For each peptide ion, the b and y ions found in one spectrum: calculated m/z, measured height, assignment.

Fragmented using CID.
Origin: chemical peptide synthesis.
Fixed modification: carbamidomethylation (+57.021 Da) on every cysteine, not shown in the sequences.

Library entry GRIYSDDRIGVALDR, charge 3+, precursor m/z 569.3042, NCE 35
175.119 32 y1
214.130 5 b2
287.171 1 y5++
289.158 1 b5++
290.146 3 y2
327.214 2 b3
372.224 1 y7++
403.230 5 y3
404.185 2 b7++
450.275 225 y8++
474.267 23 y4
482.236 26 b8++
490.277 7 b4
507.788 999 y9++
565.302 1 y10++
573.336 2 y5
577.309 3 b5
608.818 17 y11++
616.823 9 b11++
630.357 37 y6
652.341 20 b12++
692.336 471 b6
708.883 18 b13++
743.441 33 y7
746.891 37 y13++
766.397 174 b14++
807.363 54 b7
963.464 1 b8
1014.569 1 y9
1216.628 1 y11

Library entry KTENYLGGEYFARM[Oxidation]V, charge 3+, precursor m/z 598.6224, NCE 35
180.100 5 b3++
211.115 20 y3++
230.150 10 b2
237.121 12 b4++
265.122 179 y2
320.168 151 y5++
359.193 29 b3
375.195 64 b6++
401.699 322 y6++
403.706 27 b7++
421.223 296 y3
432.217 30 b8++
466.221 65 y7++
473.235 37 b4
492.260 716 y4
494.731 100 y8++
496.738 206 b9++
523.242 129 y9++
578.269 740 b10++
579.784 215 y10++
636.299 148 b5
639.328 817 y5
651.804 432 b11++
661.316 46 y11++
687.322 212 b12++
718.337 155 y12++
749.383 151 b6
765.373 928 b13++
782.859 52 y13++
802.392 324 y6
806.404 115 b7
838.891 999 b14++
863.426 72 b8
931.434 16 y7
988.456 11 y8
992.468 288 b9
1045.477 45 y9
1155.532 80 b10
1158.561 5 y10

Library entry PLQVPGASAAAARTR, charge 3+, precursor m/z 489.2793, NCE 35
138.587 1 y2++
175.119 2 y1
211.144 71 b2
216.638 1 y3++
252.156 1 y4++
276.167 2 y2
323.193 2 y6++
339.203 156 b3
358.712 1 y7++
402.228 7 y8++
432.268 3 y3
438.271 104 b4
466.257 13 y10++
503.305 2 y4
514.783 534 y11++
535.324 5 b5
564.318 227 y12++
574.342 2 y5
592.345 1 b6
595.836 2 b13++
628.347 999 y13++
645.379 2 y6
646.359 5 b14++
663.382 2 b7
684.889 149 y14++
716.416 1 y7
750.414 2 b8
803.448 1 y8
821.452 1 b9
892.489 1 b10
931.507 1 y10
963.526 1 b11
1028.560 1 y11

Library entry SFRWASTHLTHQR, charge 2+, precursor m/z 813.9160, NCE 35
235.108 8 b2
303.178 47 y2
368.182 6 b6++
391.209 192 b3
396.217 23 y6++
440.236 117 y3
446.741 6 y7++
487.236 35 b8++
490.257 18 y8++
525.776 22 y9++
541.284 203 y4
543.778 16 b9++
577.288 46 b4
594.301 32 b10++
618.815 40 y10++
648.325 77 b5
654.368 165 y5
662.831 68 b11++
696.866 91 y11++
726.860 335 b12++
735.357 229 b6
770.400 97 y12++
791.427 999 y6
836.405 47 b7
892.475 91 y7
973.464 143 b8
979.507 262 y8
1050.544 265 y9
1086.548 205 b9
1187.596 104 b10
1236.623 513 y10
1324.655 112 b11
1452.713 289 b12

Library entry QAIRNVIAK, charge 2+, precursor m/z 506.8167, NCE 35
147.113 81 y1
200.103 125 b2
218.150 404 y2
292.169 6 b5++
313.187 21 b3
331.234 139 y3
341.703 134 b6++
350.727 2 y6++
398.245 62 b7++
407.269 24 y7++
430.302 33 y4
433.764 121 b8++
442.787 47 y8++
469.288 25 b4
544.345 29 y5
583.331 32 b5
682.399 315 b6
700.446 51 y6
795.484 999 b7
813.531 76 y7
866.521 722 b8
884.568 139 y8

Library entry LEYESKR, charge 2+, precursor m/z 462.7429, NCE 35
175.119 59 y1
243.134 313 b2
260.148 20 y4++
303.214 16 y2
341.680 533 y5++
390.246 168 y3
406.197 181 b3
406.201 181 y6++
519.289 173 y4
535.240 36 b4
622.272 17 b5
682.352 999 y5
750.367 24 b6
811.394 68 y6

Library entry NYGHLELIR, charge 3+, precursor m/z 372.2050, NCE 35
144.605 4 y2++
175.119 13 y1
201.147 31 y3++
236.601 1 b4++
278.114 97 b2
288.203 78 y2
293.143 2 b5++
322.211 16 y5++
335.135 8 b3
390.740 9 y6++
401.287 107 y3
414.206 1 b7++
419.251 999 y7++
470.748 1 b8++
472.194 5 b4
500.782 170 y8++
530.330 10 y4
585.278 1 b5
643.414 10 y5
714.321 1 b6
780.473 1 y6
827.405 1 b7
837.494 1 y7

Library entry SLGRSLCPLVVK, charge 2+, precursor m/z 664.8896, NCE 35
201.123 7 b2
246.181 204 y2
258.145 15 b3
345.250 96 y3
358.212 5 y6++
387.700 32 b7++
414.246 66 b4
436.226 154 b8++
458.270 17 y8++
458.334 17 y4
492.768 471 b9++
501.278 29 b5
536.321 50 y9++
542.303 473 b10++
555.386 227 y5
564.832 71 y10++
591.837 87 b11++
614.362 111 b6
621.374 63 y11++
715.417 69 y6
774.393 410 b7
828.501 48 y7
871.445 28 b8
915.533 85 y8
984.530 490 b9
1071.634 5 y9
1083.598 999 b10
1128.656 22 y10
1182.666 490 b11
1241.740 1 y11

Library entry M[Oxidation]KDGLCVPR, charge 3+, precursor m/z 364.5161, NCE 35
136.589 43 y2++
175.119 109 y1
186.124 49 y3++
196.086 6 b3++
224.597 10 b4++
266.139 458 y4++
272.172 999 y2
276.138 40 b2
281.139 232 b5++
322.681 59 y5++
351.192 119 y6++
371.240 612 y3
391.165 40 b3
408.705 78 y7++
410.688 313 b7++
448.186 54 b4
459.215 58 b8++
472.753 142 y8++
531.271 635 y4
561.270 193 b5
644.355 11 y5
701.376 1 y6
721.301 99 b6
816.403 2 y7
820.369 10 b7

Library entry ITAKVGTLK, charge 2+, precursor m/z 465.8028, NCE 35
147.113 54 y1
215.139 186 b2
257.173 1 b5++
259.171 2 y5++
260.197 26 y2
286.176 6 b3
323.218 20 y6++
336.208 8 b7++
358.737 326 y7++
361.245 22 y3
409.261 999 y8++
414.271 336 b4
418.266 139 y4
513.340 72 b5
517.334 282 y5
570.361 52 b6
645.429 195 y6
671.409 53 b7
716.466 948 y7
784.493 173 b8
817.514 226 y8

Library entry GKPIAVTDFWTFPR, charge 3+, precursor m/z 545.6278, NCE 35
175.119 27 y1
186.124 149 b2
210.124 7 y3++
234.152 3 b5++
260.648 87 y4++
272.172 237 y2
283.176 7 b3
283.687 20 b6++
334.211 67 b7++
353.687 281 y5++
391.724 80 b8++
396.261 64 b4
419.240 771 y3
427.221 183 y6++
465.258 197 b9++
467.298 83 b5
520.288 999 y4
535.259 124 y8++
558.298 248 b10++
566.366 310 b6
584.793 23 y9++
608.822 235 b11++
620.311 78 y10++
667.414 89 b7
676.854 4 y11++
682.356 149 b12++
706.367 520 y5
725.380 236 y12++
730.882 44 b13++
782.441 191 b8
789.427 9 y13++
853.436 88 y6
929.509 224 b9
968.462 43 y7
1069.510 19 y8
1115.588 42 b10
1168.579 1 y9
1216.636 7 b11
1239.616 1 y10

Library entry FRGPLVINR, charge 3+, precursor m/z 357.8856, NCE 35
145.085 1 y2++
152.592 1 b2++
175.119 13 y1
181.103 1 b3++
201.627 231 y3++
229.629 6 b4++
251.161 223 y4++
286.171 189 b5++
289.162 238 y2
304.177 7 b2
307.703 2 y5++
335.705 999 b6++
361.198 2 b3
384.740 20 y7++
392.247 178 b7++
402.246 897 y3
449.269 10 b8++
458.251 2 b4
462.791 1 y8++
501.314 208 y4
571.335 227 b5
614.398 8 y5
670.404 160 b6
783.488 1 b7